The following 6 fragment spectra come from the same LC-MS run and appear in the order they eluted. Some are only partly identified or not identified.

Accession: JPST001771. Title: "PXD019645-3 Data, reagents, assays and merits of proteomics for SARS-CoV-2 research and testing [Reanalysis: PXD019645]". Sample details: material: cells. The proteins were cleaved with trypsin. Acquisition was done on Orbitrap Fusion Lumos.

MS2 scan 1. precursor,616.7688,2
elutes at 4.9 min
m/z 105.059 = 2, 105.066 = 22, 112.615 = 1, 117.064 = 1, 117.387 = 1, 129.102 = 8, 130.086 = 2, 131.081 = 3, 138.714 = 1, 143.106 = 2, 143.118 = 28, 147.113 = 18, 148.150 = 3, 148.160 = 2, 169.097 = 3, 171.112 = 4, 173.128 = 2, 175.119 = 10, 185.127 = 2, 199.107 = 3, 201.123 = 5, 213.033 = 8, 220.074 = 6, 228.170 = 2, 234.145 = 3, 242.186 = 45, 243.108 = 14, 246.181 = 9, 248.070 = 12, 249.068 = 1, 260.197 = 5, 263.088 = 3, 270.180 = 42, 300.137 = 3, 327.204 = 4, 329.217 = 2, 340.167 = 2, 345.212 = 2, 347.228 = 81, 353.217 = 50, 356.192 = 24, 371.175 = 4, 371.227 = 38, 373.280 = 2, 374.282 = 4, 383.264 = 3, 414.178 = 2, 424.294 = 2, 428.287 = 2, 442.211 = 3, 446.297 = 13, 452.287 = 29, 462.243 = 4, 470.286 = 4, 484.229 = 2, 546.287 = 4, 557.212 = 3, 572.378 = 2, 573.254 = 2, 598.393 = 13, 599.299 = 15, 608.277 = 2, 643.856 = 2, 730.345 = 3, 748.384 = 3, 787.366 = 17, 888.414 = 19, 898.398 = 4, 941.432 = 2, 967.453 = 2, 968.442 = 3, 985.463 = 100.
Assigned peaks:
| m/z | ion |
|---|---|
| 175.119 | y1 +R |
| 462.243 | y3 +WT |
| 599.299 | y4 +H |
| 730.345 | y5 +M |
| 787.366 | y6 +G |
| 888.414 | y7 +T |
| 985.463 | y8 +P |
| 573.254 | y9++ +C[Carbamidomethyl] |
| 248.070 | b2 +SC[Carbamidomethyl] |
| 967.453 | y8-H2O |
| 968.442 | y8-NH3 |
| 484.229 | y8-H2O++ |
| 220.074 | a2 |
Candidate sequences:
1. SC[Carbamidomethyl]PTGMHWTR (0.99)
Mods: carbamidomethylation on C2

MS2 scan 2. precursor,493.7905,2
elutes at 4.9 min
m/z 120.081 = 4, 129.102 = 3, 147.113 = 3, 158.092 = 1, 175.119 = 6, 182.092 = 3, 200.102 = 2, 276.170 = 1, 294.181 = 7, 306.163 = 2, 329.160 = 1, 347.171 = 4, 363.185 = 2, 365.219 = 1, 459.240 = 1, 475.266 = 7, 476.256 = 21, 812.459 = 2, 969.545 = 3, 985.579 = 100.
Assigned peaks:
| m/z | ion |
|---|---|
| 175.119 | y1 +R |
| 812.459 | b8 |
| 158.092 | y1-NH3 |
Candidate sequences:
1. RVTGGLLDR (0.60)

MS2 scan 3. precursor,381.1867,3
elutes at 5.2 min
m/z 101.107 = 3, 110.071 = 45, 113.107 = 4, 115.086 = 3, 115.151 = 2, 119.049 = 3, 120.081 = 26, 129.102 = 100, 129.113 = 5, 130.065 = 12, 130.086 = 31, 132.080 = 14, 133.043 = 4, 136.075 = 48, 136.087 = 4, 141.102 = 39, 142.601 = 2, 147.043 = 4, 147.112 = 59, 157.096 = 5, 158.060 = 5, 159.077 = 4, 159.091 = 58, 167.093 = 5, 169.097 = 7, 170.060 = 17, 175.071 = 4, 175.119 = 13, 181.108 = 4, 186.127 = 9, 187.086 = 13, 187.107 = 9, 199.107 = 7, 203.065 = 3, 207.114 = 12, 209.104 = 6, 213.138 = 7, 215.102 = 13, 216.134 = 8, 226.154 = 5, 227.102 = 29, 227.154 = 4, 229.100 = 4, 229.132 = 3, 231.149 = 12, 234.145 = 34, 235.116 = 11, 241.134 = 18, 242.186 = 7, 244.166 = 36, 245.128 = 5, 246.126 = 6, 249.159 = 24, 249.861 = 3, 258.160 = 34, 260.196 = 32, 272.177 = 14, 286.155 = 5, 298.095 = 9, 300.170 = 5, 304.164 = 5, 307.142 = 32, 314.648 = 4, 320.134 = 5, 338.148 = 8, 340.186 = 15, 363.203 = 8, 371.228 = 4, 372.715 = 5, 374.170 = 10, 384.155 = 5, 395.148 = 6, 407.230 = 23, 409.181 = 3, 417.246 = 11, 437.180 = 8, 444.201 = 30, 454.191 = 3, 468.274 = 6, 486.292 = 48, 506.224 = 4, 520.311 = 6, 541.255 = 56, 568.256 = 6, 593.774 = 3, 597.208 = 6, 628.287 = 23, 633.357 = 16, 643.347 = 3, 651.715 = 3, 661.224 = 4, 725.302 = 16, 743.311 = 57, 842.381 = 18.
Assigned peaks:
| m/z | ion |
|---|---|
| 147.112 | y1 +K |
| 307.142 | y2 +C[Carbamidomethyl] |
| 444.201 | y3 +H |
| 541.255 | y4 +P |
| 628.287 | y5 +S |
| 314.648 | y5++ |
| 743.311 | y6 +D |
| 842.381 | y7 +V |
| 300.170 | b2 +IW |
| 129.102 | y1-H2O |
| 130.086 | y1-NH3 |
| 725.302 | y6-H2O |
| 506.224 | y8-NH3++ |
| 272.177 | a2 |
| 395.148 | int. PHC[Carbamidomethyl] |
| 437.180 | int. DSPH |
| 101.107 | Imm-K |
| 110.071 | Imm-H |
| 133.043 | Imm-C(cam) |
| 159.091 | Imm-W |
Candidate sequences:
1. IWVDSPHC[Carbamidomethyl]K (0.98)
Mods: carbamidomethylation on C8

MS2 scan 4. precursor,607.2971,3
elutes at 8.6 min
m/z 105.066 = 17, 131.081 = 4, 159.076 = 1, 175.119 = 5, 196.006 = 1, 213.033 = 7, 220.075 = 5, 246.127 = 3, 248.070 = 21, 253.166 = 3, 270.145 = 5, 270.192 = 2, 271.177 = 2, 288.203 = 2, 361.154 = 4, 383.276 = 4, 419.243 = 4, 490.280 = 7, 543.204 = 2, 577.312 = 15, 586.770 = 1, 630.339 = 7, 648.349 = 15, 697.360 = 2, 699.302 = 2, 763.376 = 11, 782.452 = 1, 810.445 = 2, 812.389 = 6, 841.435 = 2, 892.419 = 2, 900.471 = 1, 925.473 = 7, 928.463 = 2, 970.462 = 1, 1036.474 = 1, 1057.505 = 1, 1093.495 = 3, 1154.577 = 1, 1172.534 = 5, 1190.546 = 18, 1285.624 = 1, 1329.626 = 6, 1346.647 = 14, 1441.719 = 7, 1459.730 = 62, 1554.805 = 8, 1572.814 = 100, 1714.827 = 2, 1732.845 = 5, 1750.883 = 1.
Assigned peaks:
| m/z | ion |
|---|---|
| 175.119 | y1 +R |
| 288.203 | y2 +L |
| 419.243 | y3 +M |
| 490.280 | y4 +A |
| 577.312 | y5 +S |
| 648.349 | y6 +A |
| 763.376 | y7 +D |
| 892.419 | y8 +E |
| 1036.474 | y10 +GS |
| 1093.495 | y11 +G |
| 1190.546 | y12 +P |
| 1346.647 | y13 +R |
| 1459.730 | y14 +L |
| 1572.814 | y15 +I |
| 1732.845 | y16 +C[Carbamidomethyl] |
| 248.070 | b2 +SC[Carbamidomethyl] |
| 361.154 | b3 +I |
| 630.339 | b5 +LR |
| 841.435 | b8 +PGG |
| 928.463 | b9 +S |
| 1057.505 | b10 +E |
| 1172.534 | b11 +D |
| 586.770 | b11++ |
| 270.192 | y2-H2O |
| 271.177 | y2-NH3 |
| 1329.626 | y13-NH3 |
| 1441.719 | y14-H2O |
| 1554.805 | y15-H2O |
| 1714.827 | y16-H2O |
| 220.075 | a2 |
| 900.471 | a9 |
| 131.081 | int. AS-CO |
| 159.076 | int. AS |
| 383.276 | int. ILR |
| 543.204 | int. PGGSED |
Candidate sequences:
1. SC[Carbamidomethyl]ILRPGGSEDASAMLR (0.99)
Mods: carbamidomethylation on C2

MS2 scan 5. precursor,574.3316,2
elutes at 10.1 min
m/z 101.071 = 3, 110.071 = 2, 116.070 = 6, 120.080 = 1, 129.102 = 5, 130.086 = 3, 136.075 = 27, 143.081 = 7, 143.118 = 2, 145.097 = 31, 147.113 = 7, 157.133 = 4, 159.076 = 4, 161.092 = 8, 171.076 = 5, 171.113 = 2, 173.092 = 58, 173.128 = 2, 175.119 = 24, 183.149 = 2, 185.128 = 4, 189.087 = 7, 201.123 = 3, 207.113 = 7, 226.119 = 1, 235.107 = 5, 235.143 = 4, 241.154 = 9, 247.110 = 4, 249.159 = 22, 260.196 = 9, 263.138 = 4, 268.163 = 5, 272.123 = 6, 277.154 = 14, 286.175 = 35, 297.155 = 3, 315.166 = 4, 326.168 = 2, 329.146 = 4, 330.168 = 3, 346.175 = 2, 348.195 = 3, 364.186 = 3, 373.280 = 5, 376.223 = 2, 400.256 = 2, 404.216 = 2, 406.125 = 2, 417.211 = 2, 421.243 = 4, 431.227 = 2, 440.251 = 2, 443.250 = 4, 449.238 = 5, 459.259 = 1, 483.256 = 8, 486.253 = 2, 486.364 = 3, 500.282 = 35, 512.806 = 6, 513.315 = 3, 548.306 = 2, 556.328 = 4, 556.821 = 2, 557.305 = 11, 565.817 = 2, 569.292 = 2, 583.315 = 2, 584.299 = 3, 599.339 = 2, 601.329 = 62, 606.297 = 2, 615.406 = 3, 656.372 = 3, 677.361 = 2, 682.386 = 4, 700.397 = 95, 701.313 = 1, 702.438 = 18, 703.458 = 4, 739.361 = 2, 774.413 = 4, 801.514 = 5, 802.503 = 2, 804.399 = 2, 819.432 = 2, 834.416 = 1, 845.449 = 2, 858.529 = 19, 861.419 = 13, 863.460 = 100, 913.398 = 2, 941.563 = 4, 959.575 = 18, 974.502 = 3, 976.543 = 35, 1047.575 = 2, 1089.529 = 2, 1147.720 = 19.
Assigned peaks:
| m/z | ion |
|---|---|
| 147.113 | y1 +K |
| 260.196 | y2 +L |
| 373.280 | y3 +L |
| 486.364 | y4 +I |
| 615.406 | y5 +E |
| 702.438 | y6 +S |
| 801.514 | y7 +V |
| 858.529 | y8 +G |
| 959.575 | y9 +T |
| 189.087 | b2 +ST |
| 129.102 | y1-H2O |
| 130.086 | y1-NH3 |
| 941.563 | y9-H2O |
| 171.076 | b2-H2O |
| 272.123 | b3-H2O |
| 329.146 | b4-H2O |
| 161.092 | a2 |
| 565.817 | precursor-NH3++ |
Candidate sequences:
1. STTGVSEILLK (0.90)
Mods: none

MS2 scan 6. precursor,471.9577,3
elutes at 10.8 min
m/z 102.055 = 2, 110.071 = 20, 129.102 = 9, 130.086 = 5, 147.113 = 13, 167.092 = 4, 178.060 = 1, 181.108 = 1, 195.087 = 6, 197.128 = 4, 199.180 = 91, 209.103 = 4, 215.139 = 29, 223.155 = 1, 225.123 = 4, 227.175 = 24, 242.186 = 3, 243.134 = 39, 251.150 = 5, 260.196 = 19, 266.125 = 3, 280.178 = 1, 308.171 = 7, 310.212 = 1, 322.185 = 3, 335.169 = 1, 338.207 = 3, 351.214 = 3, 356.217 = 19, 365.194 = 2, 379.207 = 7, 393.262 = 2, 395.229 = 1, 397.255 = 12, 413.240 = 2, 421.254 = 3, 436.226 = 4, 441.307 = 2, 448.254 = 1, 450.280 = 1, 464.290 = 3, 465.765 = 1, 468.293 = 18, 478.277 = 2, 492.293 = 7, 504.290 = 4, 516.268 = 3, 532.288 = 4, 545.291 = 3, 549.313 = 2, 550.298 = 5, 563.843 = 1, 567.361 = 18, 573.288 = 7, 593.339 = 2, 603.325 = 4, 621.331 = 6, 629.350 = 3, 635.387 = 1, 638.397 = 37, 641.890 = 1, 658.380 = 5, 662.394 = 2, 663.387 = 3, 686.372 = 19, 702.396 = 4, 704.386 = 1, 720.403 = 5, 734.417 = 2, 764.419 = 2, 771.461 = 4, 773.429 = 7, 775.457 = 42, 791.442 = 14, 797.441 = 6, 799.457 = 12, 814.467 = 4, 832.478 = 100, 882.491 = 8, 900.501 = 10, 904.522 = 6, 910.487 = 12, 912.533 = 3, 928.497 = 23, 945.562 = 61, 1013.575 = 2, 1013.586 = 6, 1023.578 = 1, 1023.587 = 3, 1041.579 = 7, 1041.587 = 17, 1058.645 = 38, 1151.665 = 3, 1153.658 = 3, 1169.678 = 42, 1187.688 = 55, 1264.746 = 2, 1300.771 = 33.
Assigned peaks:
| m/z | ion |
|---|---|
| 147.113 | y1 +K |
| 260.196 | y2 +L |
| 397.255 | y3 +H |
| 468.293 | y4 +A |
| 567.361 | y5 +V |
| 638.397 | y6 +A |
| 775.457 | y7 +H |
| 832.478 | y8 +G |
| 945.562 | y9 +I |
| 1058.645 | y10 +L |
| 1187.688 | y11 +E |
| 1300.771 | y12 +L |
| 227.175 | b2 +LL |
| 356.217 | b3 +E |
| 129.102 | y1-H2O |
| 130.086 | y1-NH3 |
| 242.186 | y2-H2O |
| 450.280 | y4-H2O |
| 1169.678 | y11-H2O |
| 641.890 | y12-H2O++ |
| 338.207 | b3-H2O |
| 199.180 | a2 |
| 167.092 | int. GH-CO |
| 181.108 | int. HA-CO |
| 195.087 | int. GH |
| 209.103 | int. HA |
| 215.139 | int. LE-CO |
| 223.155 | int. HL-CO |
| 225.123 | int. LE-H2O |
| 243.134 | int. LE |
| 251.150 | int. HL |
| 266.125 | int. GHA |
| 308.171 | int. IGH |
| 322.185 | int. AHL |
| 365.194 | int. GHAV |
| 379.207 | int. IGHA |
| 413.240 | int. ELIG |
| 421.254 | int. LIGH |
| 102.055 | Imm-E |
| 110.071 | Imm-H |
Candidate sequences:
1. LLELIGHAVAHLK (0.99)
Mods: none